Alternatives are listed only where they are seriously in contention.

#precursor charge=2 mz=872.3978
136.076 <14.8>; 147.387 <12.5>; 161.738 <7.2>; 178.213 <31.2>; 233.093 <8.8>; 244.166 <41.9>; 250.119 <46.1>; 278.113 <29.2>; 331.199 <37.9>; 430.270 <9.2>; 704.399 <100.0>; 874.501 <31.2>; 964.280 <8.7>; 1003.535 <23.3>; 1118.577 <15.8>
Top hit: NYSNM[Oxidation]DEGLPYLSPK [near certain, 99%]
Mods: oxidation on M5; Molecular formula: C76H114N18O27S; Calculated monoisotopic mass: 1742.7822 Da; Precursor error: -0.6 ppm; Intensity explained: 81%; Organism: Trichoplusia ni; Measured neutral mass: 1742.781 Da; Order not shown by the fragments: N1-Y2, S3-M5, G8-L9, P10-L12, P14-K15
Peak assignments: 244.166 -> y2+, 331.199 -> y3+, 704.399 -> y6+, 874.501 -> y8+, 1003.535 -> y9+, 1118.577 -> y10+, 278.113 -> b2+, 250.119 -> a2+, 136.076 -> Y immonium

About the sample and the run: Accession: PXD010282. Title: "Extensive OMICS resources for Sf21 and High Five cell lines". Organisms in this study: Spodoptera frugiperda and Trichoplusia ni. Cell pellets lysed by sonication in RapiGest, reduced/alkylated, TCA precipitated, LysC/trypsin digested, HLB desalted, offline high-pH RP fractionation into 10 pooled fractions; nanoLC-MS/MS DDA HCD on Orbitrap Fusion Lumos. Sample details: strain: High Five; material: cells; extract: tryptic peptides, high pH reversed-phase prefractionated; method: MaxQuant Andromeda peak list, HCD FTMS. Peptides were generated by digestion with trypsin. These are deconvoluted peaks, so an ion of higher charge, the precursor included, can appear at its 1+ m/z.